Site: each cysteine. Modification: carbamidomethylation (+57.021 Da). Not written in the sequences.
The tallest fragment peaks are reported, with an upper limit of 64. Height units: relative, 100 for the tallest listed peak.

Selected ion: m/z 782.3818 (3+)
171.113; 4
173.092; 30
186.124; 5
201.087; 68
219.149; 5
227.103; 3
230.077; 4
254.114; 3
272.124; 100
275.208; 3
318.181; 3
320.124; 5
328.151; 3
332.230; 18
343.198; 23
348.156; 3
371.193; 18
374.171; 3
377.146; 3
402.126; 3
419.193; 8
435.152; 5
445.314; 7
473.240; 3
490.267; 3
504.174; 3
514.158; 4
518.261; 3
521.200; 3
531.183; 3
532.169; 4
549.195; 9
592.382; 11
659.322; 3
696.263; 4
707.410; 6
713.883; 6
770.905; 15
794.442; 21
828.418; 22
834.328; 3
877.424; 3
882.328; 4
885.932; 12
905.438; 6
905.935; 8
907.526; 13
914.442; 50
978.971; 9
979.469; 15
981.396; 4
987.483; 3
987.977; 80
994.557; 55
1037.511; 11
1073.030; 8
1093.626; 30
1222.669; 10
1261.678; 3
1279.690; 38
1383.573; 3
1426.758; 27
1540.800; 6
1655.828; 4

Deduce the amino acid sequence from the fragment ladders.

Taking the precursor at m/z 782.3818 with its charge of 3+, we get a neutral mass of 2344.124 Da.

y ions read from the C-terminal end; the starting point is water plus a proton (19.018):
y2 275.208: +256.190 = possibly K + K
y3 332.230: +57.022 = G
y4 445.314: +113.084 = L/I
y5 592.382: +147.068 = F
y6 707.410: +115.028 = D
y7 794.442: +87.032 = S
y8 907.526: +113.084 = L/I
y9 994.557: +87.031 = S
y10 1093.626: +99.069 = V
y11 1222.669: +129.043 = E
y12 1279.690: +57.021 = G
y13 1426.758: +147.068 = F
y14 1540.800: +114.042 = N
y15 1655.828: +115.028 = possibly D
Delta (MH+ - last y): 689.30 = residues not identified by this step

Reading the b ions from the N-terminus, with a proton (1.007) as the start:
b2 201.087: +200.080 = tentatively A + E, order unknown
b3 272.124: +71.037 = A
b4 371.193: +99.069 = V
b5 518.261: +147.068 = F

Across the two ladders, b 518.261 to the complement of y 1655.828: 172.05 = tentatively D + G, order unknown

Combined: (200.080 Da)AVF(172.05 Da)(115.028 Da)NFGEVSLSDFLG(256.190 Da). These steps give only the mass of each gap. L stands for leucine or isoleucine, which have the same mass.

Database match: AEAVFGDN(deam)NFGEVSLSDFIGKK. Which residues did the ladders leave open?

Gap 200.080 -> AE (200.080)
Gap 172.05 -> GD (172.048)
Gap 115.028 -> N(deam) (115.027)
Gap 256.190 -> KK (256.190)
The peptide's calculated mass is 2344.122 Da.

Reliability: strong
Annotated peaks: y_2 (275.208) | y_3 (332.230) | y_4 (445.314) | y_5 (592.382) | y_6 (707.410) | y_7 (794.442) | y_8 (907.526) | y_9 (994.557) | y_10 (1093.626) | y_11 (1222.669) | y_12 (1279.690) | y_13 (1426.758) | y_13++ (713.883) | y_14 (1540.800) | y_14++ (770.905) | y_15 (1655.828) | y_15++ (828.418) | y_16++ (885.932) | y_17++ (914.442) | y_18++ (987.977) | y_19++ (1037.511) | y_20++ (1073.030) | b_2 (201.087) | b_3 (272.124) | b_4 (371.193) | b_5 (518.261) | y_12-H2O (1261.678) | y_16-NH3++ (877.424) | y_17-H2O++ (905.438) | y_17-NH3++ (905.935) | y_18-H2O++ (978.971) | y_18-NH3++ (979.469) | b_3-H2O (254.114) | a_2 (173.092) | a_4 (343.198) | a_5 (490.267) | internal-AV (171.113) | internal-GK (186.124) | internal-N(deam)N (230.077) | internal-AVF (318.181) | internal-FGD (320.124) | internal-N(deam)NF (377.146) | internal-GDN(deam)N (402.126) | internal-VFGD (419.193) | internal-FGDN(deam) (435.152)